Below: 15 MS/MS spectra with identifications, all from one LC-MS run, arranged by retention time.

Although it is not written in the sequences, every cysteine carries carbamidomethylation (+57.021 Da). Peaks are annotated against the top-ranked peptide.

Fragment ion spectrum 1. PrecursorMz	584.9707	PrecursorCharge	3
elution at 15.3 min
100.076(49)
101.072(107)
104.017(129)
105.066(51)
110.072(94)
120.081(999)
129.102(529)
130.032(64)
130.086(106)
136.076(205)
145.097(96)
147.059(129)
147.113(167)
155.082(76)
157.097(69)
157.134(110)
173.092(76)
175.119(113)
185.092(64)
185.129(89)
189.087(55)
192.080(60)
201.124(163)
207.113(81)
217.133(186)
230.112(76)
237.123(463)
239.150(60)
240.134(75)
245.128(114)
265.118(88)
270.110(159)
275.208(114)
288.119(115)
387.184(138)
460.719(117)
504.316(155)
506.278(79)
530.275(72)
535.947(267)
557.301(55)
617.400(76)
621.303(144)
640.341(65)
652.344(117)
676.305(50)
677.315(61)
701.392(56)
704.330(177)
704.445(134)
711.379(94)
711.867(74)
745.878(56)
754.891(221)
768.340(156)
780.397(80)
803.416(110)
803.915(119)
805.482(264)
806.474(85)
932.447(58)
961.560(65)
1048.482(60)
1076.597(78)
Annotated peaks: y1 147.113 | y2 275.208 | y4 504.316 | y5 617.400 | y7 805.482 | y9 961.560 | y10 1076.597 | y13++ 711.379 | y14++ 754.891 | y15++ 803.416 | y15+++ 535.947 | b2 245.128 | b6 677.315 | y1-H2O 129.102 | y1-NH3 130.086 | y14-H2O++ 745.878 | a2 217.133 | Q immonium 101.072 | F immonium 120.081 | y15++ M+1 803.915
Best candidate: FPSCGKN(deam)GVTSLTQKK (prob. 0.99)
Elemental formula: C75H125N21O25S
Mass error: +1.5 ppm
Measured neutral mass: 1751.890 Da

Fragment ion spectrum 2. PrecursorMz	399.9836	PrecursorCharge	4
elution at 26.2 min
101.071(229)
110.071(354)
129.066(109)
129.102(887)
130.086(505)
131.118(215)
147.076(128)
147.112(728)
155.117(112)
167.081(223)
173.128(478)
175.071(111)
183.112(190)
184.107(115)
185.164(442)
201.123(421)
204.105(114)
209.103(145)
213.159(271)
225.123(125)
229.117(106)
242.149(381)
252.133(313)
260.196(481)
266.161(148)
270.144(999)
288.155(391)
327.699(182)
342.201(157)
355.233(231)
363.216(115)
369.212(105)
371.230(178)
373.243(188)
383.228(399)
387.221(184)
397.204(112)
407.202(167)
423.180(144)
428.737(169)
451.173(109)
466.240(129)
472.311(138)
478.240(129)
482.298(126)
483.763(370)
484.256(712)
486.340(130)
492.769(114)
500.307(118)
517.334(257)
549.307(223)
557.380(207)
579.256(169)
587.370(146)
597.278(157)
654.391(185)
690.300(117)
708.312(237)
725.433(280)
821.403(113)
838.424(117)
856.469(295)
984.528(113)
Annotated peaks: y1 147.112 | y2 260.196 | y4 517.334 | y5 654.391 | y5++ 327.699 | y6 725.433 | y6++ 363.216 | y7 856.469 | y7++ 428.737 | y8 984.528 | y8++ 492.769 | y9++ 549.307 | b2 201.123 | b3 288.155 | b5 500.307 | y1-H2O 129.102 | y1-NH3 130.086 | y3-H2O 371.230 | y8-H2O++ 483.763 | y8-NH3++ 484.256 | b2-H2O 183.112 | b3-H2O 270.144 | b4-H2O 383.228 | b5-H2O 482.298 | a2 173.128 | a5 472.311 | int SS-CO 147.076 | int SS 175.071 | int LV-CO 185.164 | int AH 209.103 | int LV 213.159 | int IQ 242.149 | int HK 266.161 | int SSLV 387.221 | int AHKE 466.240 | Q immonium 101.071 | H immonium 110.071
Best candidate: LSSLVIQMAHKEIK (prob. 0.99)
Elemental formula: C71H125N19O20S
Mass error: -1.0 ppm
Measured neutral mass: 1595.905 Da

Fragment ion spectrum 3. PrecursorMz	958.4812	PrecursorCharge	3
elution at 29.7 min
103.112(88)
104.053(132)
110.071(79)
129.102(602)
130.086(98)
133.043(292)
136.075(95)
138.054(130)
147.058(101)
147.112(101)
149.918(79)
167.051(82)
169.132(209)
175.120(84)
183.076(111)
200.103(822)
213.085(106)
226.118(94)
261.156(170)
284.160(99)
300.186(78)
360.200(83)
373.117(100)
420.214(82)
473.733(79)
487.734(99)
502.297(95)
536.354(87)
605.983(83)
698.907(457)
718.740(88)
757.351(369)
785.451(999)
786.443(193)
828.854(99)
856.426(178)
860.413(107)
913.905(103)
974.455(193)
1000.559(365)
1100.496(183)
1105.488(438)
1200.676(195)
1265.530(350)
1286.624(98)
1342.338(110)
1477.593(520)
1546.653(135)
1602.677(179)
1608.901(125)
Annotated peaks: y1 147.112 | y2 261.156 | y4 502.297 | y7 785.451 | y9 1000.559 | y11 1200.676 | y13++ 698.907 | y15 1608.901 | b7 860.413 | b8 974.455 | b8++ 487.734 | b9 1105.488 | b10 1265.530 | b12 1477.593 | y1-H2O 129.102 | y1-NH3 130.086 | b14-NH3++ 828.854 | int PD 213.085 | int PVS 284.160 | int CPD 373.117 | M immonium 104.053 | C(cam) immonium 133.043 | Y immonium 136.075
Best candidate: SPLRDQYNMCPDPVSLSKPSVLQNK (prob. 0.90)
Elemental formula: C123H201N35O40S2
Mass error: +0.2 ppm
Measured neutral mass: 2872.422 Da

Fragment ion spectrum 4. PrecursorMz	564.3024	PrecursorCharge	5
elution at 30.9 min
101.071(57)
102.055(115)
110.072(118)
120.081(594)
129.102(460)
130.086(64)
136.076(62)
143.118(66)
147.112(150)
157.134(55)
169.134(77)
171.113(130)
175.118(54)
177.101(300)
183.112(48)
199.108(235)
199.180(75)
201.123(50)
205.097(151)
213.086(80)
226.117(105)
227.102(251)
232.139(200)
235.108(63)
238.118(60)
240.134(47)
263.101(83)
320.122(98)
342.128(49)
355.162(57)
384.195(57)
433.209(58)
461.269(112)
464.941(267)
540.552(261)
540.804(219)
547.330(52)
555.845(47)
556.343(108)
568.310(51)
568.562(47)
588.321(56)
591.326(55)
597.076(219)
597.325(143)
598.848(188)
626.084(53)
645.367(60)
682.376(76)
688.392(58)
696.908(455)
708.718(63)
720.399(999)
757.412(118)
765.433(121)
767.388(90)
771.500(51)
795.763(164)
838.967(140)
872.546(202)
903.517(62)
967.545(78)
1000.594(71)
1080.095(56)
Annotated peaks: y1 175.118 | y2 232.139 | y8++ 461.269 | y10++ 598.848 | y12++ 696.908 | y12+++ 464.941 | y13++ 765.433 | y14++ 838.967 | y16++ 967.545 | y16+++ 645.367 | y18++ 1080.095 | y18+++ 720.399 | y20+++ 795.763 | b2 171.113 | b4 433.209 | y8-H2O 903.517 | y12-NH3++ 688.392 | a2 143.118 | int GF-CO 177.101 | int PE-CO 199.108 | int GF 205.097 | int DP 213.086 | int PQ 226.117 | int PE 227.102 | int FD-CO 235.108 | int FD 263.101 | int GFD 320.122 | int DPE 342.128 | int EPQ 355.162 | int PQEKFH 767.388 | Q immonium 101.071 | E immonium 102.055 | H immonium 110.072 | F immonium 120.081
Best candidate: IGFDPEPQEKFHPVFKPPRPLEGR (prob. 0.90)
Elemental formula: C132H197N35O34
Mass error: -0.2 ppm
Measured neutral mass: 2816.476 Da

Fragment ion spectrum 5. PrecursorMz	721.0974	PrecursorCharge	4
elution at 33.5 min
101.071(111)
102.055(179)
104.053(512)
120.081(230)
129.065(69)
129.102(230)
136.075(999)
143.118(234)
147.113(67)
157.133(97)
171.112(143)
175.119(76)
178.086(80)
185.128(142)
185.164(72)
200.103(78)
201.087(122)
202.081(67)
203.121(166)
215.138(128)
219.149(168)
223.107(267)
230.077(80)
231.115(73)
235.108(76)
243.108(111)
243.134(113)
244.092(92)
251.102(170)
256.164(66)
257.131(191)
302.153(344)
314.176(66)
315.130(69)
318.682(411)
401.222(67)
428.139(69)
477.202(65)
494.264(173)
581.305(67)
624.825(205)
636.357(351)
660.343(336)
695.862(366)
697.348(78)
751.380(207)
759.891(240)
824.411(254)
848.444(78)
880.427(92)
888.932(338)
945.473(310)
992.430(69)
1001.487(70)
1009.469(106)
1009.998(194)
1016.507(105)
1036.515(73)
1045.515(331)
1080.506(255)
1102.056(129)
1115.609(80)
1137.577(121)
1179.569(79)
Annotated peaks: y1 175.119 | y5 636.357 | y5++ 318.682 | y6 751.380 | y10++ 581.305 | y11++ 624.825 | y12++ 660.343 | y13++ 695.862 | y14++ 759.891 | y15++ 824.411 | y16++ 888.932 | y17++ 945.473 | y18++ 1009.998 | y19++ 1045.515 | y19+++ 697.348 | y20++ 1102.056 | y21++ 1137.577 | b2 251.102 | b10 992.430 | y16-NH3++ 880.427 | y18-NH3++ 1001.487 | y19-H2O++ 1036.515 | a2 223.107 | int GA 129.065 | int AL-CO 157.133 | int AL 185.128 | int QA 200.103 | int AE 201.087 | int SN 202.081 | int EL-CO 215.138 | int ND 230.077 | int EL 243.134 | int DGA 244.092 | int AAL 256.164 | int DGAA 315.130 | Q immonium 101.071 | E immonium 102.055 | F immonium 120.081 | Y immonium 136.075
Best candidate: YSNDGAALAELEEQAASANKPN(deam)FRGTR (prob. 0.99)
Elemental formula: C121H189N37O45
Mass error: -1.2 ppm
Measured neutral mass: 2880.360 Da

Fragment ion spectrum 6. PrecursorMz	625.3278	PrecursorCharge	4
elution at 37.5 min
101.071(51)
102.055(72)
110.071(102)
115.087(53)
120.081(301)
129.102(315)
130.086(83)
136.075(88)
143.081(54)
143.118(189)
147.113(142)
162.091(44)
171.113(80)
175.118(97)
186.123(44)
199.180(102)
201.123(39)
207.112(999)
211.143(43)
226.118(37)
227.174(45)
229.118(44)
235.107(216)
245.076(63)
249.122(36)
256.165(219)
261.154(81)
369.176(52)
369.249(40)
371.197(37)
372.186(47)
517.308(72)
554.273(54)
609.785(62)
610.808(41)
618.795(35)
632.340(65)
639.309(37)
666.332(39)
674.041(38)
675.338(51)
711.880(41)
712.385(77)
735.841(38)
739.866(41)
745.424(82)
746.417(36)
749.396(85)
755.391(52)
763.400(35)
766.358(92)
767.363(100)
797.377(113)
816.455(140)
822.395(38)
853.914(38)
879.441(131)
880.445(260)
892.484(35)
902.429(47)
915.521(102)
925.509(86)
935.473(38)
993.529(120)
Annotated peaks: y1 147.113 | y2 261.154 | y4 517.308 | y5 632.340 | y6 745.424 | y7 816.455 | y8 915.521 | y12++ 711.880 | y16++ 925.509 | y18+++ 674.041 | y19+++ 712.385 | y20+++ 755.391 | b2 235.107 | b13++ 735.841 | y1-H2O 129.102 | y1-NH3 130.086 | y3-NH3 372.186 | a2 207.112 | int GI-CO 143.118 | int GI 171.113 | int GK 186.123 | int LD-CO 201.123 | int LD 229.118 | int EN(deam) 245.076 | Q immonium 101.071 | E immonium 102.055 | H immonium 110.071 | F immonium 120.081
Best candidate: SFEN(deam)GIGKELHEQLVALDKQNK (prob. 0.98)
Elemental formula: C109H176N30O37
Mass error: +0.3 ppm
Measured neutral mass: 2497.282 Da
Probably mixed in: AALIIQNWYR, charge 2, m/z 624.35; its peaks: b2 143.081 | y1 175.118 | b3 256.165 | b4 369.249 | y5 766.358 | y6 879.441

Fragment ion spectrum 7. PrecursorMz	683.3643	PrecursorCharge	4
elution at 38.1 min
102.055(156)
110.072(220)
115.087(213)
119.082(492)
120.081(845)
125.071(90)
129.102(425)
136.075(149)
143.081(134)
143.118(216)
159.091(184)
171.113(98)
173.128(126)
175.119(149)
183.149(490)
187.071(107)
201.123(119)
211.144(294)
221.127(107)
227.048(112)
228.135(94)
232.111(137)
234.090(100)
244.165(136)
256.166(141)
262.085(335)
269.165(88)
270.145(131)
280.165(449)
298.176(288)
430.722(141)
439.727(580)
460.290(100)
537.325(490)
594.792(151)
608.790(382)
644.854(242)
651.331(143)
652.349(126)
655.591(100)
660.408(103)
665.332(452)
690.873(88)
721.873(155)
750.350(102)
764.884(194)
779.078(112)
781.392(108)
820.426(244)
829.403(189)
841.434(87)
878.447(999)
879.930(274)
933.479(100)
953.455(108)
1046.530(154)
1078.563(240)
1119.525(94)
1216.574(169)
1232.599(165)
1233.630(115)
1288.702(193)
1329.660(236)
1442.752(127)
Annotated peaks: y2 244.165 | y4 537.325 | y4++ 269.165 | y5 652.349 | y6 781.392 | y7 878.447 | y7++ 439.727 | y9 1078.563 | y11 1288.702 | y11++ 644.854 | b2 211.144 | b11 1216.574 | b11++ 608.790 | b12 1329.660 | b12++ 665.332 | b13 1442.752 | b13++ 721.873 | y1-H2O 129.102 | y7-H2O++ 430.722 | a2 183.149 | int GI-CO 143.118 | int GI 171.113 | int IS-CO 173.128 | int IS 201.123 | int GGI 228.135 | int PIS-H2O 280.165 | int PIS 298.176 | E immonium 102.055 | H immonium 110.072 | Y immonium 136.075 | W immonium 159.091
Best candidate: LPWGAEREYGGIIPISLPEDHRPK (prob. 0.90)
Elemental formula: C125H192N34O35
Mass error: -0.3 ppm
Measured neutral mass: 2729.428 Da

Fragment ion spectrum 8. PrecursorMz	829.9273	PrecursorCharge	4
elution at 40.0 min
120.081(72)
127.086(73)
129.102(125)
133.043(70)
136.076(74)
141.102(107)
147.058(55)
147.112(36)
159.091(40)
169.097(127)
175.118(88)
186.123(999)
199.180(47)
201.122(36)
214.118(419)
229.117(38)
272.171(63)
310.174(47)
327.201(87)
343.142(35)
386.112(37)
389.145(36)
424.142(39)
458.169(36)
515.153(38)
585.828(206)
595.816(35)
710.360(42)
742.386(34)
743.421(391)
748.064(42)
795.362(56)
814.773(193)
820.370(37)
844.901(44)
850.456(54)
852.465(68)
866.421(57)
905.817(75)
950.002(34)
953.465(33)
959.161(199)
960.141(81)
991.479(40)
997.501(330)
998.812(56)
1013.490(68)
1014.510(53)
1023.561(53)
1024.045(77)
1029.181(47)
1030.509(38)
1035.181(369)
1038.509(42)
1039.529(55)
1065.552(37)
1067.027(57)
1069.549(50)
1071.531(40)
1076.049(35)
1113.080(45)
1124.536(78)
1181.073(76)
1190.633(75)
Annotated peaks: y1 175.118 | y6 743.421 | y9++ 585.828 | y12++ 742.386 | y16++ 950.002 | y19+++ 748.064 | y21+++ 814.773 | y22+++ 852.465 | y23+++ 905.817 | y24+++ 959.161 | y25+++ 997.501 | y26+++ 1035.181 | b2 214.118 | b3 327.201 | y19-NH3++ 1113.080 | b3-NH3 310.174 | a2 186.123 | int IS 201.122 | int LD 229.117 | int LDC 389.145 | C(cam) immonium 133.043
Best candidate: NVLDCCISLLTESSLKPTDRRDPVLVCR (prob. 0.90)
Elemental formula: C138H238N42O46S3
Mass error: +1.9 ppm
Measured neutral mass: 3315.680 Da

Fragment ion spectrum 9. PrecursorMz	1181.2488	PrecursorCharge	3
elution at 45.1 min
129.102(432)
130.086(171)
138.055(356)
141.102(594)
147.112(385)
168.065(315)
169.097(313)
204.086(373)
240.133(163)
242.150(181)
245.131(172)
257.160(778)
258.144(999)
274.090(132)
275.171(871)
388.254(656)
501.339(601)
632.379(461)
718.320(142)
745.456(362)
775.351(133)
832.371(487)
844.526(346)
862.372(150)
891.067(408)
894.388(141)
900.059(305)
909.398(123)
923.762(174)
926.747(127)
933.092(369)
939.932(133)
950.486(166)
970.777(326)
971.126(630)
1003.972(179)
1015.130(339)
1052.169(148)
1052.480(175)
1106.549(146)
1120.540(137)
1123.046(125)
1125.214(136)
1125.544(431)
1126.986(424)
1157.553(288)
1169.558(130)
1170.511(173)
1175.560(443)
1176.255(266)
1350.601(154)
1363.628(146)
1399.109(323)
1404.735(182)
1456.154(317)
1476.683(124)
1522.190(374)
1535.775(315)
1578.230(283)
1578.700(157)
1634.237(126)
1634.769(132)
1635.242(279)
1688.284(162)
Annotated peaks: y1 147.112 | y2 275.171 | y3 388.254 | y4 501.339 | y5 632.379 | y6 745.456 | y7 844.526 | y12 1404.735 | y13 1535.775 | y29+++ 1125.214 | b2 169.097 | b11 1170.511 | b13++ 718.320 | b15++ 832.371 | b17++ 939.932 | b18++ 1003.972 | b20++ 1126.986 | y1-H2O 129.102 | y1-NH3 130.086 | y2-H2O 257.160 | y2-NH3 258.144 | a2 141.102 | parent-NH3+++ 1175.560 | int IQ 242.150 | int LM 245.131 | y29+++ M+1 1125.544
Best candidate: APGPSTCQKENQHLDSQKMDMSNIVLMLIQK (prob. 0.99)
Elemental formula: C148H249N43O49S4
Mass error: +1.4 ppm
Measured neutral mass: 3540.725 Da

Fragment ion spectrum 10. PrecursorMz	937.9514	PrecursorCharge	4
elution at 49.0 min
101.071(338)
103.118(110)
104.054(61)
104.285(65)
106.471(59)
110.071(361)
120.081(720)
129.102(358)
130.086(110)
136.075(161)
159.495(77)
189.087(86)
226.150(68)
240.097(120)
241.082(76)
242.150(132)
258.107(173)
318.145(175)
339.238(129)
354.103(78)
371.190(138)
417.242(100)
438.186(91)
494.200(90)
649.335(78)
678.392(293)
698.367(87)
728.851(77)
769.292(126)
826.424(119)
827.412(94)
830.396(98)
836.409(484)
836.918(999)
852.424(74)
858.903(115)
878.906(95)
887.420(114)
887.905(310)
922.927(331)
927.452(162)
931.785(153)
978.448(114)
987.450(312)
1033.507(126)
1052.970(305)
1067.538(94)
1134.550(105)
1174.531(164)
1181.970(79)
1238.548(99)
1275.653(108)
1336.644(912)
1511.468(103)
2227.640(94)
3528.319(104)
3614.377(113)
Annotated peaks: y5 678.392 | y12 1336.644 | y14++ 830.396 | y15++ 858.903 | y16++ 887.420 | y17++ 922.927 | y18++ 987.450 | y19++ 1052.970 | b2 189.087 | b9 1033.507 | y10-H2O 1134.550 | y13-NH3++ 728.851 | y16-NH3++ 878.906 | y18-H2O++ 978.448 | b3-H2O 318.145 | int EQ-H2O 240.097 | int QI 242.150 | int EQ 258.107 | int PLK 339.238 | int EQI 371.190 | int GGWH 438.186 | int PLKTEE 698.367 | Q immonium 101.071 | M immonium 104.054 | H immonium 110.071 | F immonium 120.081 | Y immonium 136.075
Best candidate: STFPLKTEEQIQELMEAGGWHPSSSNADLLNYR (prob. 0.90)
Elemental formula: C164H250N44O55S
Mass error: -2.0 ppm
Measured neutral mass: 3747.776 Da

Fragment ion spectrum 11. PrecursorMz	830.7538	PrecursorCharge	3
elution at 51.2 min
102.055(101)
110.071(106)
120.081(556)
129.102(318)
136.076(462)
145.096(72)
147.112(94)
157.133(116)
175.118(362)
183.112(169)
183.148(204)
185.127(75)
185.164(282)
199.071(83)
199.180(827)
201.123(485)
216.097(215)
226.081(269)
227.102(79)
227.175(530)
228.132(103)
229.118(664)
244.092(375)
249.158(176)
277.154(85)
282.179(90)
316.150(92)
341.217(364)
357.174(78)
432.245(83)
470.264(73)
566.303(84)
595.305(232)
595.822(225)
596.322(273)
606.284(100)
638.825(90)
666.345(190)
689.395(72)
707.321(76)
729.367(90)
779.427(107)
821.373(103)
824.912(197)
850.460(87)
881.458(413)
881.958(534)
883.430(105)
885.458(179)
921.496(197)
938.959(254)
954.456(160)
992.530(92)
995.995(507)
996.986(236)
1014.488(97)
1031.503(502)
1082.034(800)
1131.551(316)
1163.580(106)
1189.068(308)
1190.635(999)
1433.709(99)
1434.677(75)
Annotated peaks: y1 175.118 | y4 566.303 | y5 729.367 | y6 885.458 | y9++ 638.825 | y12++ 824.912 | y14++ 938.959 | y15++ 995.995 | y16++ 1031.503 | y17++ 1082.034 | y18++ 1131.551 | y19++ 1189.068 | b2 229.118 | b15++ 881.458 | b16-NH3++ 954.456 | a2 201.123 | int YL-CO 249.158 | int YL 277.154 | int DVT 316.150 | int DIQ 357.174 | F immonium 120.081 | Y immonium 136.076 | b15++ M+1 881.958
Best candidate: IDVTANDIQLMYLDRYPFFR (prob. 0.99)
Elemental formula: C115H172N28O32S
Mass error: -0.7 ppm
Measured neutral mass: 2489.240 Da

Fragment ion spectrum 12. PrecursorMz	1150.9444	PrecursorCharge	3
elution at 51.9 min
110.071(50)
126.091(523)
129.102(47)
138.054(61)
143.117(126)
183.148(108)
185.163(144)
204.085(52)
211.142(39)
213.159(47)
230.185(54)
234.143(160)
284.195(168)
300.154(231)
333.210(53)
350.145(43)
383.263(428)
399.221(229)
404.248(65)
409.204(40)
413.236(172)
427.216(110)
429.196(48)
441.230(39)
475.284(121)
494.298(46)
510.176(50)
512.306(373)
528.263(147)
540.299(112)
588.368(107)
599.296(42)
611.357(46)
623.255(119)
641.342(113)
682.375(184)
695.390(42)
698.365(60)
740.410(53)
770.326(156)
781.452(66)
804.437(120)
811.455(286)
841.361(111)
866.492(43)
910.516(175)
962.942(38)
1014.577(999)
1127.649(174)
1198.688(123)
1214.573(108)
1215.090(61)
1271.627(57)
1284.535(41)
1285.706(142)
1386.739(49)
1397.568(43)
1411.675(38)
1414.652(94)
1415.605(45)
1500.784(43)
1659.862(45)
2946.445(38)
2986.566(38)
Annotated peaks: y2 234.143 | y3 333.210 | y4 404.248 | y5 475.284 | y6 588.368 | y8 804.437 | y10 1014.577 | y11 1127.649 | y12 1198.688 | b3 383.263 | b4 512.306 | b6 740.410 | b7 811.455 | b8 910.516 | y1-H2O 129.102 | b4-H2O 494.298 | int IP-CO 183.148 | int VI-CO 185.163 | int IP 211.142 | int VI 213.159 | int AVI 284.195 | int VEA 300.154 | int PDH 350.145 | int VEAV 399.221 | int EAVI 413.236 | int PISE 427.216 | int EVEA 429.196 | int PDHC 510.176 | int PISEI 540.299 | int PDHCI 623.255 | int PDHCIF 770.326 | H immonium 110.071
Best candidate: (ac)-VLKEVEAVIPDHCIFASNTSALPISEIAAVSK (prob. 0.85)
Elemental formula: C154H252N38O49S
Mass error: -0.1 ppm
Measured neutral mass: 3449.811 Da

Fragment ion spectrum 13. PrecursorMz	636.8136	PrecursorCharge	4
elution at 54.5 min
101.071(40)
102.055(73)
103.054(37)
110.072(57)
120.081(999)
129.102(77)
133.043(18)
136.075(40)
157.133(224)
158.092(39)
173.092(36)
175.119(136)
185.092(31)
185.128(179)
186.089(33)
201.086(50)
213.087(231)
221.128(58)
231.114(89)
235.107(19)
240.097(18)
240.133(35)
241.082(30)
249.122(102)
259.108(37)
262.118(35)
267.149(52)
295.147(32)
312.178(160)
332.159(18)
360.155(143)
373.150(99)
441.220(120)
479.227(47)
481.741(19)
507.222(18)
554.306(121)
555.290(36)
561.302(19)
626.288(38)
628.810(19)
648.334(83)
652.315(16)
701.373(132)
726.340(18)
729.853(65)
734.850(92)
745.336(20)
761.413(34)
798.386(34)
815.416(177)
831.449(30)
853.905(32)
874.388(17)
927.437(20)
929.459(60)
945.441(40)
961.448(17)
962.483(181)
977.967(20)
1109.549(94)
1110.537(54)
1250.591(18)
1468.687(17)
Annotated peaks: y1 175.119 | y2 312.178 | y3 441.220 | y4 554.306 | y5 701.373 | y6 815.416 | y7 962.483 | y7++ 481.741 | y8 1109.549 | y9++ 628.810 | y11 1468.687 | y11++ 734.850 | b2 185.128 | b8 929.459 | y1-NH3 158.092 | y2-NH3 295.147 | y6-NH3 798.386 | y11-NH3++ 726.340 | a2 157.133 | int AE-CO 173.092 | int PD-CO 185.092 | int AE 201.086 | int PD 213.087 | int TF-CO 221.128 | int TF-H2O 231.114 | int TF 249.122 | int FN 262.118 | int FPD 360.155 | int FPDF 507.222 | Q immonium 101.071 | E immonium 102.055 | H immonium 110.072 | F immonium 120.081
Best candidate: LAEEQKETFPDFFFNFLEHR (prob. 0.99)
Elemental formula: C120H166N28O34
Mass error: +5.2 ppm
Measured neutral mass: 2543.225 Da

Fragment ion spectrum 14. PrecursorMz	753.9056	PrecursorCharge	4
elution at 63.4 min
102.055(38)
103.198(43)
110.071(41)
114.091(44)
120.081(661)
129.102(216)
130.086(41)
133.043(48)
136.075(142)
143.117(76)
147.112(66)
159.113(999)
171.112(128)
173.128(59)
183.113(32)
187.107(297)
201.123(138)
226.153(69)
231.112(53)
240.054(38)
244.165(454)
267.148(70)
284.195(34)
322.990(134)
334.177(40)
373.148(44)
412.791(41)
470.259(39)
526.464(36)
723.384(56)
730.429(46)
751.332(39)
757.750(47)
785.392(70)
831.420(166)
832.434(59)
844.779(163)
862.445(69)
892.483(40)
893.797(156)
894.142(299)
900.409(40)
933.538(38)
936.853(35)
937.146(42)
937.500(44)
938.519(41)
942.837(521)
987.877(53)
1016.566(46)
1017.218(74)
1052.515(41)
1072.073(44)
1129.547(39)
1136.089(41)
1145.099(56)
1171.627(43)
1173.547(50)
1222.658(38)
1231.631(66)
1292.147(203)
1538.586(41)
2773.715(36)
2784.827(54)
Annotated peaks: y1 147.112 | y2 244.165 | y4 470.259 | y10 1231.631 | y12++ 723.384 | y14++ 831.420 | y19+++ 757.750 | y21+++ 844.779 | y22+++ 893.797 | y23+++ 942.837 | b2 187.107 | b3 334.177 | y1-H2O 129.102 | y1-NH3 130.086 | y2-H2O 226.153 | a2 159.113 | int LS-CO 173.128 | int LS-H2O 183.113 | int LS 201.123 | E immonium 102.055 | F immonium 120.081
Best candidate: SVFFNFIRNLLSETIFKRDQSPEPK (prob. 0.90)
Elemental formula: C139H214N36O39
Mass error: +2.1 ppm
Measured neutral mass: 3011.593 Da

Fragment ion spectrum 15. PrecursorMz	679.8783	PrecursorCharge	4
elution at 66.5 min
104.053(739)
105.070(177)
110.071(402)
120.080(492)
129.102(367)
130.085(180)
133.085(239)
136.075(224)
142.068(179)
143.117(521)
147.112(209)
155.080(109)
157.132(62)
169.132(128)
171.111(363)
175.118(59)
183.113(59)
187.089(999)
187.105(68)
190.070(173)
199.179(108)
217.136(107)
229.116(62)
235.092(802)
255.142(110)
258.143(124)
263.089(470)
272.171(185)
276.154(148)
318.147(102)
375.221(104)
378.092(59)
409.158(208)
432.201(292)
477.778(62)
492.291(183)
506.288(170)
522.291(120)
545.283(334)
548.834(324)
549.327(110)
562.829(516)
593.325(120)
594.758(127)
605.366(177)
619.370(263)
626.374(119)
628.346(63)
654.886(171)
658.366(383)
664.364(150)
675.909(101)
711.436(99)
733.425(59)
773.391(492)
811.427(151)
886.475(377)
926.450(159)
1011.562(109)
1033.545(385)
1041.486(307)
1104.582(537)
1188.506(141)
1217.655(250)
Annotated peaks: y1 175.118 | y2 272.171 | y3 432.201 | y4 545.283 | y5 658.366 | y6 773.391 | y7 886.475 | y8 1033.545 | y9 1104.582 | y10 1217.655 | b2 263.089 | y2-NH3 255.142 | a2 235.092 | int LG-CO 143.117 | int GP 155.080 | int LG 171.111 | int LD 229.116 | M immonium 104.053 | H immonium 110.071 | F immonium 120.080
Best candidate: MMLGPVTLHLVGHLLAFLDLLCPR (prob. 0.90)
Elemental formula: C125H206N32O29S3
Mass error: +1.9 ppm
Measured neutral mass: 2715.484 Da

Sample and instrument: Sample origin: Homo sapiens. Part of the Human Proteome Project chromosome-centric effort to find missing proteins in ejaculated human spermatozoa. Sperm proteins were fractionated and analysed by shotgun LC-MS/MS, with candidate missing proteins validated by targeted LC-SRM and antibody-based methods. Sample details: material: ejaculated spermatozoa. The digest was prepared with trypsin. Fragmentation was done with HCD.